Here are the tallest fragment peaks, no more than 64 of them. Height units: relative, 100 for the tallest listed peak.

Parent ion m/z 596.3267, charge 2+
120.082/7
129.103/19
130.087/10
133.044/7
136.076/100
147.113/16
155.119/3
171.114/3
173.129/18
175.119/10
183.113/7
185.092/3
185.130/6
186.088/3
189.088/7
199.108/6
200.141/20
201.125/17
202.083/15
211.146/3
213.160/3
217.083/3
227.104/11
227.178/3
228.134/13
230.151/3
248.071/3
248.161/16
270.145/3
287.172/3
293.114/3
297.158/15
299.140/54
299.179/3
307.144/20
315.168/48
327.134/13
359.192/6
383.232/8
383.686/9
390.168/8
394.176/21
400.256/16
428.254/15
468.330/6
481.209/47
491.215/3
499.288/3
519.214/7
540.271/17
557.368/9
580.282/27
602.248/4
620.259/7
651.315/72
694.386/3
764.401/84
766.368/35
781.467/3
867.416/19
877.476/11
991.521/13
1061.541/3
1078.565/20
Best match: ISNIIAVSSC(cam)K 99%
Mods: carbamidomethylation on C10 | Elemental formula: C50H90N14O17S | Bonds covered: 10 of 10 | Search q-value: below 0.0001 | Precursor neutral mass: 1190.639 Da | Order taken from the database: none
Interpreted peaks: {"129.103": "y1-H2O", "130.087": "y1-NH3", "133.044": "immonium C(cam)", "147.113": "y1", "171.114": "internal-AV", "173.129": "a2", "183.113": "b2-H2O", "185.130": "internal-IA", "200.141": "internal-NI-CO", "201.125": "b2", "202.083": "internal-SN", "227.178": "internal-II", "228.134": "internal-NI", "248.071": "internal-SC(cam)", "287.172": "a3", "297.158": "b3-H2O", "307.144": "y2", "315.168": "b3", "394.176": "y3", "400.256": "a4", "428.254": "b4", "481.209": "y4", "580.282": "y5", "651.315": "y6", "764.401": "y7", "877.476": "y8", "991.521": "y9", "1061.541": "y10-NH3", "1078.565": "y10"}

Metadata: This sample is of Arabidopsis thaliana origin. The sample: strain: Col-0; genotype: wild type; material: seedlings (cotyledons); treatment: none (no lincomycin); time: 6 days after sowing; extract: soluble protein fraction. Proteins were digested with trypsin. Run on Q Exactive.